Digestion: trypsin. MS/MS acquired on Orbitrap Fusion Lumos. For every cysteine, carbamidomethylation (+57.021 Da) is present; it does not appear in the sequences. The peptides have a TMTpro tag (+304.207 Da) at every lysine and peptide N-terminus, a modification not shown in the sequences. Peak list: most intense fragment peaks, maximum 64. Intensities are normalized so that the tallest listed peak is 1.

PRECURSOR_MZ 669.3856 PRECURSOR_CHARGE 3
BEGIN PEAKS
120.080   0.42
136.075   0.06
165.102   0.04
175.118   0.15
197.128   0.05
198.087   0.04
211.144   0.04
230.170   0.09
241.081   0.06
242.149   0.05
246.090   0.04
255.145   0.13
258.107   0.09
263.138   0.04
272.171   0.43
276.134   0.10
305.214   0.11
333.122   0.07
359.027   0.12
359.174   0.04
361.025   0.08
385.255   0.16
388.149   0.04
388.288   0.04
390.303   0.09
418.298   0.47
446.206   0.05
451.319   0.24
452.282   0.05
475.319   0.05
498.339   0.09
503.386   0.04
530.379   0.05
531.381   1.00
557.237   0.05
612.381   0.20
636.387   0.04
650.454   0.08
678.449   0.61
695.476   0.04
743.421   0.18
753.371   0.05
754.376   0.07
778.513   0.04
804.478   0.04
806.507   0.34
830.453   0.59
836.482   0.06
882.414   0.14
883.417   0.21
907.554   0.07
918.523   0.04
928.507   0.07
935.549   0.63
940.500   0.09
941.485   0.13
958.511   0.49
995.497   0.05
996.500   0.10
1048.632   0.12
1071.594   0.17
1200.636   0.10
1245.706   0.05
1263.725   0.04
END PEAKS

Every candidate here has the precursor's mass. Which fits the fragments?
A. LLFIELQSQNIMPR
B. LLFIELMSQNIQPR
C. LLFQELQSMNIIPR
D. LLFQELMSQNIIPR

LLFQELQSMNIIPR, choice C. Matched b and y ions by option: 5 for A, 5 for B, 17 for C and 14 for D.

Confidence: almost certain
Fragment ions: y_1 175.118, y_2 272.171, y_3 385.255, y_4 498.339, y_5 612.381, y_6 743.421, y_7 830.453, y_8 958.511, y_9 1071.594, y_10 1200.636, b_1 418.298, b_2 531.381, b_3 678.449, b_4 806.507, b_5 935.549, b_6 1048.632, b_8 1263.725, y_2-NH3 255.145, y_8-H2O 940.500, y_8-NH3 941.485, b_5-NH3 918.523, b_8-H2O 1245.706, a_1 390.303, a_2 503.386, a_3 650.454, a_4 778.513, a_5 907.554, int(IP) 211.144, int(LQ) 242.149, int(MN) 246.090, int(QE) 258.107, int(FQ) 276.134, int(SMN) 333.122, int(MNI) 359.174, int(SMNI) 446.206, imm(F) 120.080, cleaved tag 305.214